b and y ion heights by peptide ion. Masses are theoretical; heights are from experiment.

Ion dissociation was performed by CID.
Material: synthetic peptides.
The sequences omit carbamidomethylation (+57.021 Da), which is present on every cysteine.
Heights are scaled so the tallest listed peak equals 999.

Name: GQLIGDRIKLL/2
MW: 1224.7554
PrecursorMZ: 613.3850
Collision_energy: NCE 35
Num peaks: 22
186.087 70 b(2)
245.186 40 y(2)
299.171 140 b(3)
373.281 40 y(3)
412.255 40 b(4)
427.248 10 b(8) 2+
464.303 70 y(8) 2+
469.277 20 b(5)
486.365 20 y(4)
491.296 80 b(9) 2+
520.845 120 y(9) 2+
547.838 999 b(10) 2+
584.304 250 b(6)
642.466 110 y(5)
740.405 50 b(7)
757.493 40 y(6)
814.515 320 y(7)
853.489 140 b(8)
927.599 190 y(8)
981.584 160 b(9)
1040.683 80 y(9)
1094.668 10 b(10)

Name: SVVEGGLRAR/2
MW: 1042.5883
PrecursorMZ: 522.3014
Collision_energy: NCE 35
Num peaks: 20
175.119 191 y(1)
187.108 202 b(2)
246.156 90 y(2)
286.176 146 b(3)
315.196 999 y(6) 2+
379.717 112 y(7) 2+
399.727 22 b(8) 2+
402.257 56 y(3)
415.219 45 b(4)
429.251 471 y(8) 2+
472.240 22 b(5)
478.785 79 y(9) 2+
515.341 22 y(4)
572.363 56 y(5)
629.384 202 y(6)
642.346 11 b(7)
758.427 135 y(7)
798.447 123 b(8)
857.495 79 y(8)
869.484 191 b(9)

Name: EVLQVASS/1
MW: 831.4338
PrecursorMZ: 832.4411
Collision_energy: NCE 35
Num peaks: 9
342.202 40 b(3)
363.187 20 y(4)
470.261 200 b(4)
491.246 80 y(5)
569.329 589 b(5)
604.330 140 y(6)
640.366 999 b(6)
703.398 80 y(7)
727.398 959 b(7)

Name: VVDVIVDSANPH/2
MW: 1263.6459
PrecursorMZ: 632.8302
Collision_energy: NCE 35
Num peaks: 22
199.144 46 b(2)
253.130 246 y(2)
314.171 230 b(3)
367.172 676 y(3)
413.239 230 b(4)
426.714 154 y(8) 2+
438.210 507 y(4)
476.248 31 y(9) 2+
525.242 369 y(5)
526.324 492 b(5)
533.762 123 y(10) 2+
625.392 983 b(6)
640.269 261 y(6)
739.337 569 y(7)
740.419 553 b(7)
827.451 108 b(8)
852.421 476 y(8)
898.488 999 b(9)
951.489 31 y(9)
1012.531 384 b(10)
1066.516 384 y(10)
1109.584 138 b(11)

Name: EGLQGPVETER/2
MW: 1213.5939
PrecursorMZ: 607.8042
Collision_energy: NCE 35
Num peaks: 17
187.071 10 b(2)
300.155 40 b(3)
304.162 30 y(2)
365.690 10 y(6) 2+
405.209 180 y(3)
428.214 100 b(4)
458.230 200 y(8) 2+
485.235 30 b(5)
514.772 100 y(9) 2+
534.252 210 y(4)
633.320 10 y(5)
681.357 20 b(7)
730.373 340 y(6)
787.394 999 y(7)
810.399 30 b(8)
915.453 130 y(8)
1040.490 10 b(10)

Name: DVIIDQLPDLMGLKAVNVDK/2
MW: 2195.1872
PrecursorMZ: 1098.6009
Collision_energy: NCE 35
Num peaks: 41
328.187 30 b(3)
441.271 50 b(4)
475.251 70 y(4)
556.298 30 b(5)
574.320 40 y(5)
594.344 10 y(11) 2+
645.357 80 y(6)
684.356 110 b(6)
700.384 80 y(13) 2+
756.926 30 y(14) 2+
773.452 80 y(7)
797.440 230 b(7)
811.945 120 b(15) 2+
820.956 150 y(15) 2+
861.479 40 b(16) 2+
878.469 80 y(16) 2+
886.536 20 y(8)
918.500 20 b(17) 2+
935.011 100 y(17) 2+
943.557 150 y(9)
968.035 20 b(18) 2+
991.553 70 y(18) 2+
1009.520 40 b(9)
1025.548 50 b(19) 2+
1041.087 90 y(19) 2+
1074.598 90 y(10)
1122.604 30 b(10)
1187.682 240 y(11)
1253.645 140 b(11)
1302.709 20 y(12)
1310.666 20 b(12)
1399.761 999 y(13)
1423.750 50 b(13)
1512.845 170 y(14)
1622.882 40 b(15)
1640.904 40 y(15)
1721.951 90 b(16)
1755.931 90 y(16)
1835.994 20 b(17)
1869.015 20 y(17)
1935.062 20 b(18)

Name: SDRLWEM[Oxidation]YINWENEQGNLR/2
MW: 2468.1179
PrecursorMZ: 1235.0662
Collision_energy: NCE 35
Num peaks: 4
587.326 125 y(5)
787.373 250 b(6)
830.411 250 y(7)
1134.037 999 y(17) 2+

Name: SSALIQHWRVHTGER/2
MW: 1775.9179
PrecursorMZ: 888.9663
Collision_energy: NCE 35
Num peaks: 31
304.162 59 y(2)
359.193 313 b(4)
361.183 118 y(3)
369.201 39 b(7) 2+
427.733 118 y(7) 2+
462.231 215 y(4)
472.277 118 b(5)
520.773 59 y(8) 2+
540.291 78 b(9) 2+
589.825 294 b(10) 2+
599.290 646 y(5)
600.335 294 b(6)
653.332 215 y(10) 2+
658.355 98 b(11) 2+
698.358 627 y(6)
708.878 215 b(12) 2+
709.874 215 y(11) 2+
737.394 431 b(7)
766.416 215 y(12) 2+
801.934 725 y(13) 2+
845.450 940 y(14) 2+
854.459 235 y(7)
923.473 333 b(8)
1040.538 118 y(8)
1079.574 627 b(9)
1177.597 118 y(9)
1178.643 411 b(10)
1305.656 59 y(10)
1315.702 333 b(11)
1473.771 78 b(13)
1602.861 999 y(13)

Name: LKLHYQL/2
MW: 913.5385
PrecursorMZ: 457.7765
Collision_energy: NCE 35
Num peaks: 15
132.102 30 y(1)
242.186 120 b(2)
260.160 40 y(2)
328.200 130 b(5) 2+
337.187 160 y(5) 2+
355.270 40 b(3)
392.229 999 b(6) 2+
401.235 410 y(6) 2+
423.224 130 y(3)
492.329 180 b(4)
560.283 70 y(4)
655.393 140 b(5)
673.367 749 y(5)
783.451 180 b(6)
801.462 60 y(6)

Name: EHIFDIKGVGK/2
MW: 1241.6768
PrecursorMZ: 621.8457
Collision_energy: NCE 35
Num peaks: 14
204.134 118 y(2)
267.109 353 b(2)
360.224 176 y(4)
380.193 470 b(3)
488.319 176 y(5)
548.793 59 b(10) 2+
557.324 470 y(10) 2+
601.403 411 y(6)
642.288 118 b(5)
716.430 294 y(7)
755.372 118 b(6)
863.499 999 y(8)
976.583 764 y(9)
1039.557 176 b(9)

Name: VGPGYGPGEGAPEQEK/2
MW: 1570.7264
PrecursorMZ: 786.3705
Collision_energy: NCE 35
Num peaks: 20
404.214 10 y(3)
474.235 80 b(5)
531.256 40 b(6)
630.309 260 y(5)
631.288 70 y(12) 2+
701.346 20 y(6)
708.326 999 y(14) 2+
736.836 170 y(15) 2+
758.368 150 y(7)
814.373 30 b(9)
887.411 20 y(8)
942.432 120 b(11)
944.432 20 y(9)
1041.485 230 y(10)
1098.506 340 y(11)
1168.527 20 b(13)
1261.570 40 y(12)
1296.585 10 b(14)
1318.591 10 y(13)
1425.628 20 b(15)

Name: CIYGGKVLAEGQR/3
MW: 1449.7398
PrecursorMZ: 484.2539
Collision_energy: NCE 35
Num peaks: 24
175.119 40 y(1)
245.124 20 y(4) 2+
274.122 90 b(2)
303.178 10 y(2)
337.185 10 y(6) 2+
360.199 60 y(3)
386.719 20 y(7) 2+
389.699 20 b(7) 2+
437.185 50 b(3)
446.241 50 b(8) 2+
450.767 20 y(8) 2+
489.242 30 y(4)
507.788 170 y(10) 2+
546.281 20 b(10) 2+
551.228 10 b(5)
560.279 100 y(5)
574.792 10 b(11) 2+
589.320 999 y(11) 2+
638.821 20 b(12) 2+
645.862 20 y(12) 2+
673.363 50 y(6)
679.323 20 b(6)
772.431 20 y(7)
778.392 20 b(7)